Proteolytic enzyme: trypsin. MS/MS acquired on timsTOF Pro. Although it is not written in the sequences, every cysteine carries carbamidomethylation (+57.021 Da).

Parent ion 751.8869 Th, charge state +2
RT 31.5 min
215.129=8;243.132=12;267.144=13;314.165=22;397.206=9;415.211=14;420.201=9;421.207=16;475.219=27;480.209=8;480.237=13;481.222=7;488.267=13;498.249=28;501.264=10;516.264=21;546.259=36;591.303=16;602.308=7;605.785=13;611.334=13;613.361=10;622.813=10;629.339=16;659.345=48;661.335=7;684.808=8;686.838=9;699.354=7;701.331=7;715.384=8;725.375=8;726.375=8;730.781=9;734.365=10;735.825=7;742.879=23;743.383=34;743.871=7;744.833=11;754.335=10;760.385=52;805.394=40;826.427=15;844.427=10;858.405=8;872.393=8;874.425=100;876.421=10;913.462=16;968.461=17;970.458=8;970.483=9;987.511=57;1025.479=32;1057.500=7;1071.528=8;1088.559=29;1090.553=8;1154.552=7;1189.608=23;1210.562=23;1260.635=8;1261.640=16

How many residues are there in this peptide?
14 residues in total.

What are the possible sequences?
IEATTLNTLADANR
Probability: 0.99

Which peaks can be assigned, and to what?
  475.219 y4
  546.259 y5
  659.345 y6
  760.385 y7
  874.425 y8
  987.511 y9
  1088.559 y10
  1189.608 y11
  1260.635 y12
  243.132 b2
  314.165 b3
  415.211 b4
  516.264 b5
  629.339 b6
  743.383 b7
  844.427 b8
  970.483 y9-NH3
  1071.528 y10-NH3
  686.838 y13-NH3++
  397.206 b4-H2O
  498.249 b5-H2O
  611.334 b6-H2O
  725.375 b7-H2O
  726.375 b7-NH3
  826.427 b8-H2O
  488.267 a5
  715.384 a7
  742.879 parent-H2O++